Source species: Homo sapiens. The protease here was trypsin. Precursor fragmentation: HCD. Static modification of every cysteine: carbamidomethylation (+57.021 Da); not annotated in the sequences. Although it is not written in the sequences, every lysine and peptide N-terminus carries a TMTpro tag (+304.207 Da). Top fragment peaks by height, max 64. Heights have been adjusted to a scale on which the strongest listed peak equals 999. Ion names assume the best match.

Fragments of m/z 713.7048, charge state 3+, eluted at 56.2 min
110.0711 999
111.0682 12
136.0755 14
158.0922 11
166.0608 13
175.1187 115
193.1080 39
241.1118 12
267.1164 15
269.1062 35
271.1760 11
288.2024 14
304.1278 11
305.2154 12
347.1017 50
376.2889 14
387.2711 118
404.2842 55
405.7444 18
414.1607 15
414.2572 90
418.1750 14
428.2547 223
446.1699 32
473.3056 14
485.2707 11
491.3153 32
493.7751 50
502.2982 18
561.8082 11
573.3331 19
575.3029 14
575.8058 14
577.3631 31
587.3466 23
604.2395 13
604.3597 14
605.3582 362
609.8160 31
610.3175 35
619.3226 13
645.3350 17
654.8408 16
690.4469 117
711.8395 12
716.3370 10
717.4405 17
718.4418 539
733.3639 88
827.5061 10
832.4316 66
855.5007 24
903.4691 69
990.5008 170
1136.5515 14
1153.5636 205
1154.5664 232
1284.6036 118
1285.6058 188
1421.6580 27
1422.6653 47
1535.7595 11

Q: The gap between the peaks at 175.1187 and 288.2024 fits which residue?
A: The distance between the peaks is 113.0837, which fits the residue mass of leucine or isoleucine (L/I), 113.0841.

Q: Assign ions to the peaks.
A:
- y1 +R, 175.1187
- y2 +I, 288.2024
- y3 +V, 387.2711
- y4 +D, 502.2982
- y5 +A, 573.3331
- y6 +C, 733.3639
- y7 +V, 832.4316
- y8 +A, 903.4691
- y9 +S, 990.5008
- y10 +Y, 1153.5636
- y11 +M, 1284.6036
- y12 +H, 1421.6580
- b1 +V, 404.2842
- b2 +S, 491.3153
- b3 +N, 605.3582
- b4 +L, 718.4418
- b5 +H, 855.5007
- b5++, 428.2547
- b6++ +M, 493.7751
- b7++ +Y, 575.3029
- y1-NH3, 158.0922
- y2-NH3, 271.1760
- y4-NH3, 485.2707
- y6-NH3, 716.3370
- b2-H2O, 473.3056
- b3-H2O, 587.3466
- b8-H2O++, 609.8160
- b9-H2O++, 645.3350
- a1, 376.2889
- a3, 577.3631
- a4, 690.4469
- a5, 827.5061
- int(HM-CO), 241.1118
- int(HM), 269.1062
- int(CAD), 347.1017
- int(SAVC), 418.1750
- int(VCAD), 446.1699
- immonium H, 110.0711
- immonium Y, 136.0755
- cleaved tag, 305.2154
- b7++ 13C, 575.8058
- b8-H2O++ 13C, 610.3175
- y10 13C, 1154.5664

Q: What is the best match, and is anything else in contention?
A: VSNLHMYSAVCADVIR
Conf.: 99%
Other possibilities: none